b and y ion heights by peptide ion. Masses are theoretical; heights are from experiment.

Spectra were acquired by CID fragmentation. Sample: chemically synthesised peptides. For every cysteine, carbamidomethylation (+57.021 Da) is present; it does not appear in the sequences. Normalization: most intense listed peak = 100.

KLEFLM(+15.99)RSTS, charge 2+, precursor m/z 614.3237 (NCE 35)
  207.098: 1 = y2
  242.186: 6 = b2
  294.130: 1 = y3
  299.137: 1 = y5^2+
  316.194: 1 = b5^2+
  371.229: 9 = b3
  429.213: 2 = y7^2+
  450.231: 7 = y4
  467.763: 5 = b7^2+
  493.734: 4 = y8^2+
  511.279: 13 = b8^2+
  518.297: 6 = b4
  550.276: 6 = y9^2+
  561.802: 100 = b9^2+
  597.266: 34 = y5
  631.381: 9 = b5
  710.350: 13 = y6
  778.417: 3 = b6
  857.419: 29 = y7
  934.518: 1 = b7
  986.461: 37 = y8
  1021.550: 2 = b8
  1099.545: 38 = y9
  1122.598: 1 = b9

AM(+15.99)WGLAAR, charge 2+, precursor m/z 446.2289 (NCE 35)
  175.119: 3 = y1
  219.080: 23 = b2
  244.153: 1 = y5^2+
  246.156: 5 = y2
  317.193: 13 = y3
  337.193: 1 = y6^2+
  405.159: 12 = b3
  410.710: 10 = y7^2+
  430.277: 6 = y4
  462.181: 3 = b4
  487.299: 28 = y5
  575.265: 8 = b5
  646.302: 3 = b6
  673.378: 100 = y6
  717.339: 3 = b7
  820.413: 1 = y7

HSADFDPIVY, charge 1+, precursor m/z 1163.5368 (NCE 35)
  394.234: 1 = y3
  411.162: 4 = b4
  491.286: 4 = y4
  558.231: 7 = b5
  606.313: 1 = y5
  673.258: 97 = b6
  753.382: 1 = y6
  770.310: 1 = b7
  868.409: 1 = y7
  883.394: 26 = b8
  939.446: 2 = y8
  982.463: 100 = b9
  1026.478: 1 = y9

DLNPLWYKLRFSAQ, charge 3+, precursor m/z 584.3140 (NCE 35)
  218.114: 1 = y2
  229.118: 13 = b2
  305.146: 1 = y3
  343.161: 7 = b3
  361.203: 1 = y6^2+
  425.251: 1 = y7^2+
  440.214: 1 = b4
  452.214: 1 = y4
  506.782: 2 = y8^2+
  515.771: 1 = b8^2+
  553.298: 1 = b5
  572.313: 1 = b9^2+
  599.822: 4 = y9^2+
  608.315: 1 = y5
  650.364: 2 = b10^2+
  656.364: 2 = y10^2+
  704.890: 77 = y11^2+
  721.399: 1 = y6
  723.898: 1 = b11^2+
  739.377: 1 = b6
  761.912: 100 = y12^2+
  767.414: 4 = b12^2+
  802.933: 7 = b13^2+
  818.454: 1 = y13^2+
  849.494: 1 = y7
  902.441: 1 = b7
  1012.557: 1 = y8
  1030.536: 1 = b8
  1198.637: 1 = y9

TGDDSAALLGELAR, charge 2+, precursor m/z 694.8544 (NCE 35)
  246.156: 4 = y2
  274.103: 2 = b3
  359.240: 9 = y3
  386.240: 1 = y7^2+
  389.130: 7 = b4
  421.758: 1 = y8^2+
  457.277: 1 = y9^2+
  476.162: 3 = b5
  488.283: 17 = y4
  545.304: 100 = y5
  547.199: 8 = b6
  558.306: 1 = y11^2+
  615.820: 1 = y12^2+
  618.237: 10 = b7
  644.331: 1 = y13^2+
  658.388: 50 = y6
  731.321: 18 = b8
  771.472: 31 = y7
  842.509: 33 = y8
  844.405: 41 = b9
  901.426: 6 = b10
  913.547: 13 = y9
  1000.579: 9 = y10
  1030.469: 6 = b11
  1115.605: 3 = y11
  1143.553: 7 = b12
  1214.590: 6 = b13
  1230.632: 1 = y12
  1287.654: 1 = y13

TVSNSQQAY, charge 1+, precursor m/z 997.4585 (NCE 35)
  381.177: 3 = y3
  402.198: 1 = b4
  489.230: 5 = b5
  509.235: 10 = y4
  596.267: 17 = y5
  617.289: 23 = b6
  710.310: 55 = y6
  745.348: 68 = b7
  797.342: 95 = y7
  816.385: 100 = b8